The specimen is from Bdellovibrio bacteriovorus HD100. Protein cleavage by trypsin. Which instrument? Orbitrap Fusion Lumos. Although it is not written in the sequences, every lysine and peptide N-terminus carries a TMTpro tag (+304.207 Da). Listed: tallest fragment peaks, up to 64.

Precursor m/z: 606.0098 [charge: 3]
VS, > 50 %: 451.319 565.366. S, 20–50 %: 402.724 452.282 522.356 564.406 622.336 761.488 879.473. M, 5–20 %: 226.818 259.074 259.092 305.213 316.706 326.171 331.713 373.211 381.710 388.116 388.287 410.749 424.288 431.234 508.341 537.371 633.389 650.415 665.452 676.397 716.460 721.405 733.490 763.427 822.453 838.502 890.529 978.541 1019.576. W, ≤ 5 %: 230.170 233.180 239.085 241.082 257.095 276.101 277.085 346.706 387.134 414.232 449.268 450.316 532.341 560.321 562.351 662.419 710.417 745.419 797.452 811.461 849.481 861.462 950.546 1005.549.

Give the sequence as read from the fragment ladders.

From precursor m/z 606.0098 and charge 3+, the neutral mass comes to 1815.008 Da.

y series, C-terminal end first, starting from the mass of water plus a proton (19.018):
y1 451.319: +432.301 = K(+304.21)
y2 522.356: +71.037 = A
y3 650.415: +128.059 = Q
y4 797.452: +147.037 = M(+15.99)
Going from the last y ion to the whole peptide (MH+): 1018.56 = a gap of unknown composition

We read the b series from the N-terminus, starting from a proton (1.007):
b1 452.282: +451.275 = F with the terminal +304.21
b2 565.366: +113.084 = L/I
b3 662.419: +97.053 = P
b4 761.488: +99.069 = V
b5 890.529: +129.041 = E
b6 1019.576: +129.047 = E

FIPVEEM(ox)QAK, calculated mass 1815.010 Da, is the peptide that was matched. The steps do not tell L from I, so the letters chosen there are not shown by the ladders.

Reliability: confident
Fragment annotation: 241.082 is int(EE-H2O), 259.074 is int(EM(ox)-H2O), 259.092 is int(EE), 276.101 is int(M(ox)Q), 277.085 is int(EM(ox)), 305.213 is whole tag, 326.171 is int(PVE), 424.288 is a1, 451.319 is y1, 452.282 is b1, 522.356 is y2, 537.371 is a2, 565.366 is b2, 633.389 is y3-NH3, 650.415 is y3, 662.419 is b3, 733.490 is a4, 761.488 is b4, 797.452 is y4, 890.529 is b5, 1019.576 is b6